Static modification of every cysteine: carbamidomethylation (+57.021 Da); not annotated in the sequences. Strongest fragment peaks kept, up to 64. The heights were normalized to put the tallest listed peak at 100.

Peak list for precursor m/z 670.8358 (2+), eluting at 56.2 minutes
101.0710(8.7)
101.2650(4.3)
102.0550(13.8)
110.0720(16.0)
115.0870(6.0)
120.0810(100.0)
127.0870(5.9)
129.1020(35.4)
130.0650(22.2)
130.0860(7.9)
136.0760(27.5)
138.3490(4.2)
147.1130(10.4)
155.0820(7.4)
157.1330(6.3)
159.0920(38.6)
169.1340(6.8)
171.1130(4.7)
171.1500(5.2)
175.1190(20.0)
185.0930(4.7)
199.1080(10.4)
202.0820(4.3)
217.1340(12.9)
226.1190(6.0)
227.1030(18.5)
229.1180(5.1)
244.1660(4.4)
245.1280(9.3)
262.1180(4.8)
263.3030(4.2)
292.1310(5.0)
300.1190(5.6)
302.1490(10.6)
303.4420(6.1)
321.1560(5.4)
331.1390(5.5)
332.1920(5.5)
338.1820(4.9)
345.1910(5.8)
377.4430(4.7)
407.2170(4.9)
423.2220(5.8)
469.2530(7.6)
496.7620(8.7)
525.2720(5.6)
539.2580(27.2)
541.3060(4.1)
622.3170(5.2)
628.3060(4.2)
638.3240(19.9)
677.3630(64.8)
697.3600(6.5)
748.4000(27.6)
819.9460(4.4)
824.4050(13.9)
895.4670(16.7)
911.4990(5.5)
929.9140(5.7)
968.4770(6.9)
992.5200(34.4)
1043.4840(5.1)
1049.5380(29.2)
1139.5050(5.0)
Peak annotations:
120.0810 immonium F
677.3630 y5
992.5200 y8
1049.5380 y9
748.4000 y6
136.0760 immonium Y
175.1190 y1
227.1030 internal PE
895.4670 y7
102.0550 immonium E
217.1340 internal PF-CO
302.1490 internal FGP
199.1080 internal PE-CO
245.1280 internal PF
496.7620 y8^2+
155.0820 internal GP
127.0870 internal GP-CO
525.2720 y9^2+
331.1390 b4-H2O
321.1560 y2-NH3
292.1310 b3
338.1820 y2
262.1180 internal GFG
ID: SGFGPFAPEIYR, firm
PTMs: none | Formula: C64H89N15O17 | Theoretical neutral mass: 1339.6561 Da | Share of listed intensity explained: 55% | Backbone bonds with an ion: 7 of 11 | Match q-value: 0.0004

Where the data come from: Organisms in this study: Homo sapiens and Mycobacterium tuberculosis H37Rv. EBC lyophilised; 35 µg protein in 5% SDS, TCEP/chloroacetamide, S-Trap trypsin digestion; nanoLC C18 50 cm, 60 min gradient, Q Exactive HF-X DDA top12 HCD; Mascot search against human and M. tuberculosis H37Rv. Experimental condition: material: exhaled breath condensate; extract: total protein, trypsin digest. Proteolysis: trypsin. Data acquired on Q Exactive HF-X.